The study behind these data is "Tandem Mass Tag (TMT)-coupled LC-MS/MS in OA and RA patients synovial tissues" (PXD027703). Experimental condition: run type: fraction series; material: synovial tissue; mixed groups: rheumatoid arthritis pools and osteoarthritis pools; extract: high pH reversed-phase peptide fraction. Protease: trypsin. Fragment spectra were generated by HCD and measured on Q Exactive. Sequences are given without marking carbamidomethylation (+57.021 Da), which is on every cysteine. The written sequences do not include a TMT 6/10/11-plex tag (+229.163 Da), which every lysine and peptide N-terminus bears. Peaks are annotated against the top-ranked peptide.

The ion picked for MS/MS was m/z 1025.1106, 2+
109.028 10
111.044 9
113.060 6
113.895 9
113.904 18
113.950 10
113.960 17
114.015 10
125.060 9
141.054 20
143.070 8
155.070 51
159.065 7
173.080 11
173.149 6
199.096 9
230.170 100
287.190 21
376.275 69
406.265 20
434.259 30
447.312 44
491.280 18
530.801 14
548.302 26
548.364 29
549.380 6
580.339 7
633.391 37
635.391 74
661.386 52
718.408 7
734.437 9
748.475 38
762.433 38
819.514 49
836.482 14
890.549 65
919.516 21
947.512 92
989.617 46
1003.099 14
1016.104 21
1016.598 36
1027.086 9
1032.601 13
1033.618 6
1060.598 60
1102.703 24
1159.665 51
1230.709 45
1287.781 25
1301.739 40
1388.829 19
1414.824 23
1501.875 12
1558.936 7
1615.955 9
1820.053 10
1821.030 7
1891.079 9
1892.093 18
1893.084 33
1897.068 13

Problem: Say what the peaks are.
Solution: y1 +K at 376.275; y2 +A at 447.312; y3 +T at 548.364; y4 +S at 635.391; y5 +L at 748.475; y6 +A at 819.514; y7 +A at 890.549; y8 +V at 989.617; y9 +I at 1102.703; y11 +GQ at 1287.781; y12 +T at 1388.829; y14 +GL at 1558.936; y15 +G at 1615.955; b1 +G at 287.190; b2 +F at 434.259; b3 +G at 491.280; b4 +G at 548.302; b5 +L at 661.386; b6 +T at 762.433; b8 +GQ at 947.512; b9 +I at 1060.598; b10 +V at 1159.665; b11 +A at 1230.709; b12 +A at 1301.739; b13 +L at 1414.824; a2 at 406.265; a5 at 633.391; a6 at 734.437; a8 at 919.516; a9 at 1032.601; prec-H2O++ at 1016.104; prec-NH3++ at 1016.598; intact tag at 230.170

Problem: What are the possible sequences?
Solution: GFGGLTGQIVAALSTAK
Match confidence: 99%

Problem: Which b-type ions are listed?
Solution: b1, b2, b3, b4, b5, b6, b8, b9, b10, b11, b12 and b13.

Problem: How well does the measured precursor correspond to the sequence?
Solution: Expected m/z 1025.1091; deviation +1.5 ppm.

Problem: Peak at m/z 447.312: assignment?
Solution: The peak at m/z 447.312 belongs to y2, i.e. the last 2 residues (AK), charge 1+.

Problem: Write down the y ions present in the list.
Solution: y1, y2, y3, y4, y5, y6, y7, y8, y9, y11, y12, y14 and y15.